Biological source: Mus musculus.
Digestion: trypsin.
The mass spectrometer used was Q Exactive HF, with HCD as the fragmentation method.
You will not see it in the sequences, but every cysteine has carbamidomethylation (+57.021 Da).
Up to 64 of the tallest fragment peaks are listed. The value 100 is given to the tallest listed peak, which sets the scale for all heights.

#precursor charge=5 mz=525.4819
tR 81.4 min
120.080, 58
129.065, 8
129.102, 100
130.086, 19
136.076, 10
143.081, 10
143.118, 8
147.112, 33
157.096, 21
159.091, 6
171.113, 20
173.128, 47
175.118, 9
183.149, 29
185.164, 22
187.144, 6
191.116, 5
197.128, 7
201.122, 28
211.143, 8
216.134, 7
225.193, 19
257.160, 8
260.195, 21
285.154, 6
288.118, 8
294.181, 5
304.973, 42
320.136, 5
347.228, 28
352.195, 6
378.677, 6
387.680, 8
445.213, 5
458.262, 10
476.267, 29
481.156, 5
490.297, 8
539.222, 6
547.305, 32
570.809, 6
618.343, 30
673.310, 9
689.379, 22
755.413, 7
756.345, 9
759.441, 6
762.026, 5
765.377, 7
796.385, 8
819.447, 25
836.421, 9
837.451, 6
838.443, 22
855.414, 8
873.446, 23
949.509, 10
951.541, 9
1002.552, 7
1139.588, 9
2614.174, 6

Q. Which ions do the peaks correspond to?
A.
147.112 → y1
260.195 → y2
347.228 → y3
476.267 → y4
547.305 → y5
618.343 → y6
689.379 → y7
1002.552 → y10
1139.588 → y11
755.413 → y15++
819.447 → y17++
216.134 → b2
673.310 → b6
387.680 → b7++
129.102 → y1-H2O
130.086 → y1-NH3
458.262 → y4-H2O
756.345 → b7-H2O
378.677 → b7-H2O++
855.414 → b8-H2O
285.154 → int(GAGV)
288.118 → int(AES)
352.195 → int(TLH)

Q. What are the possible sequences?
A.
1. SKDDQVTVIGAGVTLHEALAAAESLK, 99%

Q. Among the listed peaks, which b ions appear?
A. b2, b6 and b7.

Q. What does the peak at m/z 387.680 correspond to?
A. Peak m/z 387.680 -> b7++: the first 7 residues (SKDDQVT), charge 2+.

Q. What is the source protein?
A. Transketolase (Tkt, P40142), residues 498 to 523.

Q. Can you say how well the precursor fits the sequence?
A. Theory gives m/z 525.4846; the error is then -5.1 ppm.